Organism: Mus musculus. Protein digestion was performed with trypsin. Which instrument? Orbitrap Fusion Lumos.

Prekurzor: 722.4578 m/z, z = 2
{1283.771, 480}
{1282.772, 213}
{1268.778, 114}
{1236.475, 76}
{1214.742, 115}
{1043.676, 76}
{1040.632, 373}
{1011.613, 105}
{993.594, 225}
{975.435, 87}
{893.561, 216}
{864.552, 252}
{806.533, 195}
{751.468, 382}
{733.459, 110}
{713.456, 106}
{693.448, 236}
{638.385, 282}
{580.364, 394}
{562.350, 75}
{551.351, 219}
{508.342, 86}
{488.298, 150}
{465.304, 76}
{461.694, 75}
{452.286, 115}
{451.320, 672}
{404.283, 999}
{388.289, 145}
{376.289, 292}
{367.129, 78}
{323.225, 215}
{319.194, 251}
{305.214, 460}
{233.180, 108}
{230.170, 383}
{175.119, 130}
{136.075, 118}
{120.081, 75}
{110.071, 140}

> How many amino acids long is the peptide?
7 amino acid residues.

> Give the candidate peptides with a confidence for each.
(+304.21)-VFSLLEK(+304.21)
Confidence: 0.99

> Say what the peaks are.
120.081: immonium F; 305.214: cleaved tag; 376.289: a1; 404.283: b1; 451.320: y1; 551.351: b2; 562.350: y2-H2O; 580.364: y2; 638.385: b3; 693.448: y3; 713.456: prec-H2O++; 733.459: b4-H2O; 751.468: b4; 806.533: y4; 864.552: b5; 893.561: y5; 993.594: b6; 1040.632: y6

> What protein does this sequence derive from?
WD repeat-containing protein 19 (Wdr19, Q3UGF1), residues 4 to 10.

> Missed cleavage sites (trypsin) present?
The peptide contains none.

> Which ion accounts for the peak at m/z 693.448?
What appears at m/z 693.448 is y3, namely the last 3 residues (LEK), charge 1+.

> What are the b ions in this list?
b1, b2, b3, b4, b5 and b6.